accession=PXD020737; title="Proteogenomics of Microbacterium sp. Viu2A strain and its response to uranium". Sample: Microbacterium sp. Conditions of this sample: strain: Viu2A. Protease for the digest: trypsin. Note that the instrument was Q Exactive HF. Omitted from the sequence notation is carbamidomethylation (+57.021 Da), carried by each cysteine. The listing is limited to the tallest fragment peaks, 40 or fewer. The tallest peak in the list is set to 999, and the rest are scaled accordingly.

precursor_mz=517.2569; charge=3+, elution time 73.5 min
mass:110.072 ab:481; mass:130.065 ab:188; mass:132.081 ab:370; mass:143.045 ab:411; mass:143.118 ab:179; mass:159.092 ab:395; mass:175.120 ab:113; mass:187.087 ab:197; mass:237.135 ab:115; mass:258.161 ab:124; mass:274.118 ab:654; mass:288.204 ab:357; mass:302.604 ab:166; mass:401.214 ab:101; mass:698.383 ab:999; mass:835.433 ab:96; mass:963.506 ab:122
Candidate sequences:
  DWWVQHPTVPER - 90%
Chemical formula: C72H100N20O19
Theoretical neutral mass: 1548.7474 Da
Intensity explained: 58%
Cleavages seen: 5 of 11
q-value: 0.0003
Observed mass: 1548.749 Da
Order taken from the database: D1-V4, P7-V9, P10-E11
Peaks accounted for: Imm-H at 110.072, Imm-W at 159.092, y1 at 175.120, a2 at 274.118, y3 at 401.214, y6 at 698.383, y7 at 835.433, y8 at 963.506